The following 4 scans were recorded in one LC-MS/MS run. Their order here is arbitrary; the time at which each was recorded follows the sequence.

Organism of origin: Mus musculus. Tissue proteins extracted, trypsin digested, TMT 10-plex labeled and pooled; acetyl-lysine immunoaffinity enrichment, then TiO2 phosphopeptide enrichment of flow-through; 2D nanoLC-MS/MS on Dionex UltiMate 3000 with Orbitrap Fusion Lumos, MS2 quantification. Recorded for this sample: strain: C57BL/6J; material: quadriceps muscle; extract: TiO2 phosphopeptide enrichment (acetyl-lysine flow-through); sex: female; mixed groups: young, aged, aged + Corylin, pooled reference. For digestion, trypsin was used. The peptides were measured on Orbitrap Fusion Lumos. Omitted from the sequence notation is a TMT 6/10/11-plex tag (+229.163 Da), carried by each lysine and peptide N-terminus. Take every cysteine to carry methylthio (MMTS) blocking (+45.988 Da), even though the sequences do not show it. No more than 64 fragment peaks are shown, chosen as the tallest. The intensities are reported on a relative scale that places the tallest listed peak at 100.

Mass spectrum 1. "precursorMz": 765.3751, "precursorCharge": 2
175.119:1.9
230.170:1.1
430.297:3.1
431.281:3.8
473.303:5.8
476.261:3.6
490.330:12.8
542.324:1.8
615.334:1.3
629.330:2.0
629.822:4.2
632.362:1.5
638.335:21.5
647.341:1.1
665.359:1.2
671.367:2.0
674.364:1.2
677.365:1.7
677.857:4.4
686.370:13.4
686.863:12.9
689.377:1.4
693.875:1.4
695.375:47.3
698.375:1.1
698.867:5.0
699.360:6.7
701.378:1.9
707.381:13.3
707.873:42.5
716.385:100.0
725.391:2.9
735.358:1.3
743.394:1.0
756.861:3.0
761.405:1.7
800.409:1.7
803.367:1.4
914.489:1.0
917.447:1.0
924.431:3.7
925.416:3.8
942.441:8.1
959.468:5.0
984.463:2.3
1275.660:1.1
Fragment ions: 175.119: y1; 230.170: tag ion; 473.303: b2; 476.261: y4; 542.324: b3-98; 615.334: y5-17; 629.330: b9-98(2+); 632.362: y5; 671.367: b4-98; 716.385: p-98(2+); 743.394: y6-18; 756.861: p-17(2+); 761.405: y6; 800.409: b5-98; 959.468: y8-98
Call: SRS[Phospho]EERGPFR, secure, 98%
Recorded at 20.8 min

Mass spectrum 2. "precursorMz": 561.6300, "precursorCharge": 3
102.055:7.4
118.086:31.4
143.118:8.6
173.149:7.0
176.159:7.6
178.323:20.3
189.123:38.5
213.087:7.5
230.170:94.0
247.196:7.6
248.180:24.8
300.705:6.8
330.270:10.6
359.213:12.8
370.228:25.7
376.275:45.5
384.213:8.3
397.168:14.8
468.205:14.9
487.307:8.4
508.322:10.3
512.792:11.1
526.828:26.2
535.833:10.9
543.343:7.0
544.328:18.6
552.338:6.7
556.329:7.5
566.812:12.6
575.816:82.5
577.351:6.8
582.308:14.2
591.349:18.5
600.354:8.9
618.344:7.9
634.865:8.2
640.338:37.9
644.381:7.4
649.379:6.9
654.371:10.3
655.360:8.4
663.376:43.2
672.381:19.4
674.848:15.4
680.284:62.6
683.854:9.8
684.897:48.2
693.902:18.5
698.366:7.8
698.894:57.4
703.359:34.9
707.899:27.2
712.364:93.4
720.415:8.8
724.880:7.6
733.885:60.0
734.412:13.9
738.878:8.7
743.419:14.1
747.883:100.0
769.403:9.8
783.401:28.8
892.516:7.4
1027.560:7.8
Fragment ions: 102.055: Imm-E; 118.086: y1; 189.123: y2; 213.087: internal PD; 230.170: tag ion; 370.228: b2-98; 397.168: b1; 468.205: b2; 487.307: internal KE; 526.828: b6-98(2+); 566.812: b6-18(2+); 575.816: b6(2+); 582.308: b4-98; 591.349: b7-98(2+); 634.865: b8-98(2+); 640.338: b7(2+); 663.376: b9-98(2+); 674.848: b8-18(2+); 680.284: b4; 683.854: b8(2+); 698.894: b10-98(2+); 703.359: b9-18(2+); 712.364: b9(2+); 734.412: b11-98(2+); 738.878: b10-18(2+); 747.883: b10(2+); 783.401: b11(2+)
Call: S[Phospho]APDLKESGAAV, secure, 99%
Recorded at 44.1 min

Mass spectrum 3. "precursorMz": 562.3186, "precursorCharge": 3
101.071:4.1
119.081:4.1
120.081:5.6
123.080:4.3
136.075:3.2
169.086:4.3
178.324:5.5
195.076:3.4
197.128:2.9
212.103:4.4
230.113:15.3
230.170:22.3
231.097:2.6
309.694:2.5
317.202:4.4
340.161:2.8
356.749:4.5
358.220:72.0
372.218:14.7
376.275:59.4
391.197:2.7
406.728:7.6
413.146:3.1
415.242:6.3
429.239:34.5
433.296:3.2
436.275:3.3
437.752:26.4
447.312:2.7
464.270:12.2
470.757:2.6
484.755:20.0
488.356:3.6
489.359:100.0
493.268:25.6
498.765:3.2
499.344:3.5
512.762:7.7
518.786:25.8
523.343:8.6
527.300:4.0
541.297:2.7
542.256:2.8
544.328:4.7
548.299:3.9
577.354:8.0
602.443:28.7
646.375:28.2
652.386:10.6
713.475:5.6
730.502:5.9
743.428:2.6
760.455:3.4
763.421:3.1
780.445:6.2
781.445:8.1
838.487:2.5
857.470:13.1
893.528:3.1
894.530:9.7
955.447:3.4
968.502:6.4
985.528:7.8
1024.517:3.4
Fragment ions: 101.071: Imm-Q; 120.081: Imm-F; 230.170: tag ion; 317.202: b1; 340.161: internal PNQ; 376.275: y1; 436.275: a2; 464.270: b2; 489.359: y2; 577.354: b3; 602.443: y3; 646.375: b4-98; 713.475: y4-17; 730.502: y4; 743.428: b5-98; 857.470: b6-98; 955.447: b6; 985.528: b7-98
Call: SFLS[Phospho]PNQILK, secure, 99%
Recorded at 71.1 min

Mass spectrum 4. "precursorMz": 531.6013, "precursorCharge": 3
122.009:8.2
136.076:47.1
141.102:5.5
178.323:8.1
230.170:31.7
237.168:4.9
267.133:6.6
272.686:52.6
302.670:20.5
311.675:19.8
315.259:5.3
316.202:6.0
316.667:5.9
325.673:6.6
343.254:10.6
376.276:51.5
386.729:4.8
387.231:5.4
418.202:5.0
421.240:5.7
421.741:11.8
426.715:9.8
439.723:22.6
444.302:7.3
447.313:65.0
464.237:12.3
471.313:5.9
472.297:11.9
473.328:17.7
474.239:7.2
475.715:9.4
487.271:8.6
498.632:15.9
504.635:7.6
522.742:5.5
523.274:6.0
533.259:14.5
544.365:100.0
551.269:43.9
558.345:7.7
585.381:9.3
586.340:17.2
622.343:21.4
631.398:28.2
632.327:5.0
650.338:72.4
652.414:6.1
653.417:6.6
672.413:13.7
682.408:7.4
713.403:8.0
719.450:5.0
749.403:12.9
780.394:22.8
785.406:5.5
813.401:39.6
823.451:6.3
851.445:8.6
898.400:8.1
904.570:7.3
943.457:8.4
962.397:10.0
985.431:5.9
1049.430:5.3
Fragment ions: 136.076: Imm-Y; 230.170: tag ion; 272.686: y3(2+); 316.202: y4(2+); 376.276: y1; 447.313: y2; 464.237: b2; 487.271: b3-64; 523.274: a3; 533.259: b3-18; 544.365: y3; 551.269: b3; 586.340: b4-64; 622.343: a4; 631.398: y4; 632.327: b4-18; 650.338: b4; 749.403: b5-64; 780.394: y5; 785.406: a5; 813.401: b5; 898.400: b6-64; 943.457: y6; 962.397: b6; 985.431: b7-64; 1049.430: b7
Call: SM[Oxidation]SVYCSPAK, secure, 99%
Recorded at 41.9 min